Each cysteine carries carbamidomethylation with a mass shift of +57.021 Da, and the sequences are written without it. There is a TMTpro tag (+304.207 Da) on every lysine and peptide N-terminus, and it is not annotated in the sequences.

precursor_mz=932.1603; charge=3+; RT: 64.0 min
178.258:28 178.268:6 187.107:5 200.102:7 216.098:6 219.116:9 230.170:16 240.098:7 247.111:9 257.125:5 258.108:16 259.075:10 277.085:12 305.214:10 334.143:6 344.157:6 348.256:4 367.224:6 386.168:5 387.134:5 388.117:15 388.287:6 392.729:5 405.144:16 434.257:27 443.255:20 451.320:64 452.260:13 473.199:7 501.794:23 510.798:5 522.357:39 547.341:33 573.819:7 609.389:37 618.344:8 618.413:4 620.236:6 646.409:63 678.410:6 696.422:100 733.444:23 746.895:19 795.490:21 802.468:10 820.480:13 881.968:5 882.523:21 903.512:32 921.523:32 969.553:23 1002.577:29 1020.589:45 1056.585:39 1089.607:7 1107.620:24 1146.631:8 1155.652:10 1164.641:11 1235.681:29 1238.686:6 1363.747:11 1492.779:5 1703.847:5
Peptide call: ELVSSTVSGAQEM(ox)VSSSVSSAK, secure
Elemental formula: C104[13C]14H202N26[15N]4O44S
Monoisotopic mass: 2793.4563 Da
Error: +1.0 ppm
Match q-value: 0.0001
From protein: Perilipin-3 (Plin3, Q9DBG5)
Protein positions: 123-144
Measured neutral mass: 2793.459 Da
Order taken from the database: none
Peak labels: y1 451.320 | y2 522.357 | y3 609.389 | y4 696.422 | y5 795.490 | y6 882.523 | y7 969.553 | y8 1056.585 | y9 1155.652 | b1 434.257 | b2 547.341 | b3 646.409 | b4 733.444 | b5 820.480 | b6 921.523 | b7 1020.589 | b8 1107.620 | b9 1164.641 | b10 1235.681 | b11 1363.747 | b12 1492.779 | y4-H2O 678.410 | y10-CH4SO 1238.686 | b5-H2O 802.468 | b6-H2O 903.512 | b7-H2O 1002.577 | b8-H2O 1089.607 | b9-H2O 1146.631 | a3 618.413 | int VS 187.107 | int AQ 200.102 | int SGA 216.098 | int M(ox)V-CO 219.116 | int QE-H2O 240.098 | int M(ox)V 247.111 | int GAQ 257.125 | int QE 258.108 | int EM(ox)-H2O 259.075 | int EM(ox) 277.085 | int M(ox)VS 334.143 | int SGAQ 344.157 | int GAQE 386.168 | int QEM(ox)-H2O 387.134 | int QEM(ox) 405.144 | whole tag 305.214

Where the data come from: Sample origin: Mus musculus. Conditions of this sample: material: heart. The protease used was trypsin. Measured on Orbitrap Fusion Lumos (HCD).